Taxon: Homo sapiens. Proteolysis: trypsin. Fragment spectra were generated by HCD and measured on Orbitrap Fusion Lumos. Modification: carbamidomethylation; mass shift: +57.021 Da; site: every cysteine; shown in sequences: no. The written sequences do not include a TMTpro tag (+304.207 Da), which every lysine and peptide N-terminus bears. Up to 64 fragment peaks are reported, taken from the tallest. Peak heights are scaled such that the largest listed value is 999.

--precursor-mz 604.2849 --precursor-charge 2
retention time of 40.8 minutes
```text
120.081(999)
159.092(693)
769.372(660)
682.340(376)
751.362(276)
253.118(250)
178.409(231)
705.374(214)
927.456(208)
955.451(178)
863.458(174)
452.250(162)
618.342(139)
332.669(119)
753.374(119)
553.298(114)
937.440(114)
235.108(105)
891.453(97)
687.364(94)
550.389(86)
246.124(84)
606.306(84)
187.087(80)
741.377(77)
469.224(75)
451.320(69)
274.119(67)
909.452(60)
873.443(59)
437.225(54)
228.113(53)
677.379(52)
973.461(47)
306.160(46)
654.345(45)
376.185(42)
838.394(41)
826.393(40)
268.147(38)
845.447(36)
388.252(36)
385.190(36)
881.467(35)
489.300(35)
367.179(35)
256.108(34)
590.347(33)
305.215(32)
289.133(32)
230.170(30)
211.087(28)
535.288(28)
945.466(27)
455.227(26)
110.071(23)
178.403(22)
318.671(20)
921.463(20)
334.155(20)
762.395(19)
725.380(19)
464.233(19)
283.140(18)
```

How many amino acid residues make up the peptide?
7 amino acid residues.

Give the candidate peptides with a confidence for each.
M(ox)TESWFS
Probability: 0.98

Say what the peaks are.
253.118 -> y2, 452.250 -> b1, 553.298 -> b2, 682.340 -> b3, 769.372 -> b4, 955.451 -> b5, 235.108 -> y2-H2O, 489.300 -> b2-CH4SO, 535.288 -> b2-H2O, 618.342 -> b3-CH4SO, 705.374 -> b4-CH4SO, 751.362 -> b4-H2O, 891.453 -> b5-CH4SO, 937.440 -> b5-H2O, 654.345 -> a3, 741.377 -> a4, 927.456 -> a5, 246.124 -> SW-CO internal, 256.108 -> SW-H2O internal, 274.119 -> SW internal, 306.160 -> WF-CO internal, 334.155 -> WF internal, 120.081 -> immonium F, 159.092 -> immonium W, 305.215 -> whole tag